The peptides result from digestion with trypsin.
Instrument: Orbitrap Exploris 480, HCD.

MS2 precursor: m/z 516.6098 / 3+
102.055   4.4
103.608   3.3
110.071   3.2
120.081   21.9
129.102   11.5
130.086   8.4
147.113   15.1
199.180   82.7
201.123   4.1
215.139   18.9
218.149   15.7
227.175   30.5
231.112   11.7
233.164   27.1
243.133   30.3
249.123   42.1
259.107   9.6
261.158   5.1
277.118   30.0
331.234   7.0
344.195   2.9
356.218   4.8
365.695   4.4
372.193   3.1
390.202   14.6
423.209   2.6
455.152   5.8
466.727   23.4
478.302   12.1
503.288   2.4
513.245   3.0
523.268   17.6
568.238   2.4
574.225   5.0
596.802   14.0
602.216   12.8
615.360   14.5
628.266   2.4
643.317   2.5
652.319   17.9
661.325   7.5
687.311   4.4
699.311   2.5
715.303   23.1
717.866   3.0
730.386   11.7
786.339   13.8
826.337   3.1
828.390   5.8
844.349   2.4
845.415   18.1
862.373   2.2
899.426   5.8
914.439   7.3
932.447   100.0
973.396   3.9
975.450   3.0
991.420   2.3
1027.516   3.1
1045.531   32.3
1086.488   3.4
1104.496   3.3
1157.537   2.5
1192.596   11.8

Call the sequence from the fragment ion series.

Neutral precursor mass: 1546.808 Da, from m/z 516.6098 at charge 3+.

Stepping through the y ions from the C-terminus, beginning from water plus a proton (19.018):
y1 147.113: +128.095 = K
y2 218.149: +71.036 = A
y3 331.234: +113.085 = L/I
y4 478.302: +147.068 = F
y5 615.360: +137.058 = H
y6 730.386: +115.026 = D
y7 845.415: +115.029 = D
y8 932.447: +87.032 = S
y9 1045.531: +113.084 = L/I
y10 1192.596: +147.065 = F
MH+ - last y ion: 355.22 = a gap, left open

b series | from N-terminus | start H+ (1.007):
b2 227.175: +226.168 = a mass that would fit L/I + L/I
b3 356.218: +129.043 = E
b4 503.288: +147.070 = F

What the steps support is <226.168>EFLSDDHFLAK; they leave the rest open. L stands for leucine or isoleucine, which have the same mass.

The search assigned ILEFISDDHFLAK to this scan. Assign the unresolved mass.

IL weighs 226.168, for the gap of 226.168.
The whole peptide comes to 1546.803 Da, against 1546.808 measured.

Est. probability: 0.99
Peaks accounted for: Imm-E at 102.055 | Imm-H at 110.071 | Imm-F at 120.081 | y1-H2O at 129.102 | y1-NH3 at 130.086 | y1 at 147.113 | a2 at 199.180 | y2-NH3 at 201.123 | int. LE-CO at 215.139 | y2 at 218.149 | b2 at 227.175 | int. FI-CO at 233.164 | int. LE at 243.133 | int. EF-CO at 249.123 | int. EF-H2O at 259.107 | int. FI at 261.158 | int. EF at 277.118 | y3 at 331.234 | b3 at 356.218 | y6++ at 365.695 | int. LEF-H2O at 372.193 | int. LEF at 390.202 | y7++ at 423.209 | int. SDDH at 455.152 | y8++ at 466.727 | y4 at 478.302 | b4 at 503.288 | int. DHFL at 513.245 | y9++ at 523.268 | y10++ at 596.802 | y5 at 615.360 | y11-H2O++ at 652.319 | y11++ at 661.325 | y12++ at 717.866 | y6 at 730.386 | y7-NH3 at 828.390 | y7 at 845.415 | y8-H2O at 914.439 | y8 at 932.447 | y9-H2O at 1027.516 | y9 at 1045.531 | y10 at 1192.596